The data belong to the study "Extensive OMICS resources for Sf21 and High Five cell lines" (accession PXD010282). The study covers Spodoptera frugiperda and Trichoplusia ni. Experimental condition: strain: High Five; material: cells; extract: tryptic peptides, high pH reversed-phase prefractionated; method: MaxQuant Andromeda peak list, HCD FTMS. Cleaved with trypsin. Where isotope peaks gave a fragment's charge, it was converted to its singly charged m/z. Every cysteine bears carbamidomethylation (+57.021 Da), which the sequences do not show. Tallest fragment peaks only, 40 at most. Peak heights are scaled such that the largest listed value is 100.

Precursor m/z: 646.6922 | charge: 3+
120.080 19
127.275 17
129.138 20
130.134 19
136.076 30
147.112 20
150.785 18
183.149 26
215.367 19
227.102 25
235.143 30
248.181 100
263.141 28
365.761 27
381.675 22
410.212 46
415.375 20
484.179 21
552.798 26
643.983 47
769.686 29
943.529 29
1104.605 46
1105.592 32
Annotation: 147.112 is y1 | 1104.605 is y9 | 552.798 is y9(2+) | 263.141 is b2 | 410.212 is b3 | 235.143 is a2 | 120.080 is immonium F | 136.076 is immonium Y
What it could be:
1. VYFLPITPEYVEQVIK | 90%
Calculated mass: 1937.0550 Da
Precursor error: -0.1 ppm
Share of listed intensity explained: 34%
Backbone bonds with an ion: 4 of 15
Measured neutral mass: 1937.055 Da
Residues the ladder does not order: V1-Y2, L4-T7, P8-I15